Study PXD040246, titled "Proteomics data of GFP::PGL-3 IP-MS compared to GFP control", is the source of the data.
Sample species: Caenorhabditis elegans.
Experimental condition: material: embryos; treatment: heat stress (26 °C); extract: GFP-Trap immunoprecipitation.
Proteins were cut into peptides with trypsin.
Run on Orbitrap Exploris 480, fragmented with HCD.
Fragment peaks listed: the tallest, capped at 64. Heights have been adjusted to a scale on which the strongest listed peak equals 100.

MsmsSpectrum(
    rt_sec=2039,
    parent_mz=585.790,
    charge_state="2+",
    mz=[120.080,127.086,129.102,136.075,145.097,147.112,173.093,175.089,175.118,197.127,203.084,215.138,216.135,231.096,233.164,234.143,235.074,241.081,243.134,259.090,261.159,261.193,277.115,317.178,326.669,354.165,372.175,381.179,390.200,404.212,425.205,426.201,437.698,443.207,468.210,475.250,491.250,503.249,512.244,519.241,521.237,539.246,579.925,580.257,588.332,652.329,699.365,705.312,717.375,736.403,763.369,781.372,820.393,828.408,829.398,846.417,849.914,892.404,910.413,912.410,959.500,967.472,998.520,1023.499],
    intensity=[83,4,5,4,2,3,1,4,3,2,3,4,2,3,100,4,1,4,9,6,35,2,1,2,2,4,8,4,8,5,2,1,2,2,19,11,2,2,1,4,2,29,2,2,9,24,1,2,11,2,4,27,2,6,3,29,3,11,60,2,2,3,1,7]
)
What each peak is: imm(F) at 120.080, y1-H2O at 129.102, y1 at 147.112, internal-LE-CO at 215.138, y2-H2O at 216.135, internal-EE-CO at 231.096, a2 at 233.164, y2 at 234.143, internal-SM[+15.9949] at 235.074, internal-EE-H2O at 241.081, internal-LE at 243.134, internal-EE at 259.090, b2 at 261.159, y3-CH4SO at 317.178, y6^2 at 326.669, internal-LEE-H2O at 354.165, internal-LEE at 372.175, y3 at 381.179, b3 at 390.200, y4-CH4SO at 404.212, y4 at 468.210, y5-CH4SO at 475.250, a4 at 491.250, y9-H2O^2 at 503.249, b4 at 519.241, y5-H2O at 521.237, y5 at 539.246, y6-CH4SO at 588.332, y6 at 652.329, y7-CH4SO at 717.375, y7-H2O at 763.369, y7 at 781.372, y8-CH4SO at 846.417, y8-H2O at 892.404, y8 at 910.413, y9-CH4SO at 959.500, y9 at 1023.499
Candidates, best first:
#1 FLEELASM[+15.9949]SK 99%
Explained intensity: 90%; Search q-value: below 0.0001; Species: Caenorhabditis elegans; Residues whose order the peaks leave open: none